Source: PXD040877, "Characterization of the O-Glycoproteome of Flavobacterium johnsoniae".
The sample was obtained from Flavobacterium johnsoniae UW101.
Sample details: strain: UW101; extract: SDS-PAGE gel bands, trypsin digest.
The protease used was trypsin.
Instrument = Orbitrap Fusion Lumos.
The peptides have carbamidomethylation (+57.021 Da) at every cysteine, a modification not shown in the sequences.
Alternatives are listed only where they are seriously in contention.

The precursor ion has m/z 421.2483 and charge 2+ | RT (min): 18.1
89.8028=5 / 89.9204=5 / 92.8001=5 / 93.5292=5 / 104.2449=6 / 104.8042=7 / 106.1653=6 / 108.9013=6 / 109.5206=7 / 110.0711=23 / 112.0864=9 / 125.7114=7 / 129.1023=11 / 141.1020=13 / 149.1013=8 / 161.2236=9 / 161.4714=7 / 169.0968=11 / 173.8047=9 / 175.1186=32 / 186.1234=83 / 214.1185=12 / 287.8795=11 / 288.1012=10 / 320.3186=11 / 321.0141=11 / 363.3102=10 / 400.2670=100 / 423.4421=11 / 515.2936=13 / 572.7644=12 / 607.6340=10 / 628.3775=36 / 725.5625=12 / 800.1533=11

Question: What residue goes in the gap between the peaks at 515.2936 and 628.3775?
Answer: Gap: 113.0839 | Match: leucine or isoleucine (L/I) | Residue mass: 113.0841

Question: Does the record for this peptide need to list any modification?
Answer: Negative.

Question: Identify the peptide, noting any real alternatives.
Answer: NVIDPKR
Estimated confidence: 95%

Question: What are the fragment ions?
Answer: 112.0864 [immonium R-NH3], 175.1186 [y1], 186.1234 [a2], 214.1185 [b2], 400.2670 [y3], 515.2936 [y4], 628.3775 [y5]

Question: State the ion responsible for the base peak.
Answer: The signal at m/z 400.2670 is annotated y3: the last 3 residues (PKR), charge 1+.